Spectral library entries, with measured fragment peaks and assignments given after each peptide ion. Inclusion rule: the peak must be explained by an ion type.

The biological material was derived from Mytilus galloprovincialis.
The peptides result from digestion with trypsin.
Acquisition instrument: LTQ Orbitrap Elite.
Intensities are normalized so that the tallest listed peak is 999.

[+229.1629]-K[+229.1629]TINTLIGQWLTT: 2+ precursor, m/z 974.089
159.09 798 [immonium W]
215.14 113 [int(TI)]
230.17 503 [cleaved tag]
587.43 291 [b1]
650.42 125 [b8^2]
688.47 160 [b2]
801.55 103 [b3]
915.60 369 [b4]
988.65 470 [a5]
1016.65 999 [b5]
1101.73 211 [a6]
1129.74 827 [b6]
1242.81 425 [b7]
1299.82 277 [b8]
Probability: 99%

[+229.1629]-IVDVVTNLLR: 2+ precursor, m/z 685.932
158.09 88 [y1-17]
175.12 550 [y1]
230.17 999 [cleaved tag]
271.18 115 [y2-17]
288.20 65 [y2]
314.17 120 [int(VDV)]
315.26 299 [a1]
343.25 297 [b1]
442.32 93 [b2]
498.30 67 [y4-17]
557.35 728 [b3]
656.42 538 [b4]
755.48 358 [b5]
814.52 384 [y7]
856.54 144 [b6]
929.54 119 [y8]
970.58 128 [b7]
1028.61 306 [y9]
1370.86 241 [precursor]
Probability: 99%

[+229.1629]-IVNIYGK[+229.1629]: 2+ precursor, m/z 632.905
136.08 48 [immonium Y]
230.17 999 [cleaved tag]
315.26 384 [a1]
327.20 36 [int(VNI)]
343.25 395 [b1]
376.28 95 [y1]
414.33 33 [a2]
433.30 203 [y2]
442.32 124 [b2]
528.37 32 [a3]
556.36 375 [b3]
596.36 250 [y3]
641.45 81 [a4]
669.45 108 [b4]
709.44 75 [y4]
823.49 130 [y5]
832.51 42 [b5]
922.55 110 [y6]
Probability: 99%

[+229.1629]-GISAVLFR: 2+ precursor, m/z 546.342
120.08 384 [immonium F]
158.09 41 [y1-17]
175.12 204 [y1]
230.17 341 [cleaved tag]
287.19 41 [b1]
305.16 80 [y2-17]
487.31 184 [b3]
558.34 250 [b4]
657.41 305 [b5]
692.41 62 [y6]
770.50 133 [b6]
1091.68 999 [precursor]
Probability: 99%

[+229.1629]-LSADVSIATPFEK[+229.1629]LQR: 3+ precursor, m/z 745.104
120.08 212 [immonium F]
175.12 298 [y1]
230.17 999 [cleaved tag]
274.10 106 [int(SAD)]
315.26 128 [a1]
343.25 201 [b1]
430.29 120 [b2]
501.32 110 [b3]
616.35 942 [b4]
715.42 382 [b5]
774.46 56 [a6]
784.44 288 [b6-18]
802.45 653 [b6]
844.51 55 [int(PFEK[+229.1629]L)]
915.53 93 [b7]
986.57 154 [b8]
1049.62 60 [y6]
1129.65 140 [y7-17]
1146.68 496 [y7]
1247.73 66 [y8]
1318.77 167 [y9]
1518.88 82 [y11]
Probability: 99%